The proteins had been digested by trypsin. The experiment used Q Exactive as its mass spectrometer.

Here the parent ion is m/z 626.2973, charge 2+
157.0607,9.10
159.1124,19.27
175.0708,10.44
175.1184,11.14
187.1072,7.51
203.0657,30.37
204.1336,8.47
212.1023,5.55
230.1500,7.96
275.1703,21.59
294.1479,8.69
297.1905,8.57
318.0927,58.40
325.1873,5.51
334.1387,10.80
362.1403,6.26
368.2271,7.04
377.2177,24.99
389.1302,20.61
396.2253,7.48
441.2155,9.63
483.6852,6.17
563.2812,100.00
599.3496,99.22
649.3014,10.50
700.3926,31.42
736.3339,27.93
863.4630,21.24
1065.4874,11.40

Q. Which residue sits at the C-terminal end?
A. Lysine, symbol K.

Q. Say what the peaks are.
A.
599.35	y7
318.09	b3
700.39	y8
203.07	b2
275.17	y3
863.46	y9
389.13	b4
175.07	a2
204.13	y2
187.11	y2-17
396.23	int PGGLA
212.10	int PGG
325.19	int PGGL

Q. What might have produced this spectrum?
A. SDDAYTPGGLAGK
Match probability: 0.99
Not ruled out: -

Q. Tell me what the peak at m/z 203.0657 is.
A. m/z 203.0657, ion b2, the first 2 residues (SD), charge 1+.

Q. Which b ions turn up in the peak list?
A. b2, b3 and b4.

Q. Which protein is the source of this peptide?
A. UPF0313 protein PA4928 (PA4928, Q9HUN6), residues 117 to 129.

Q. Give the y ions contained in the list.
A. y2, y3, y7, y8 and y9.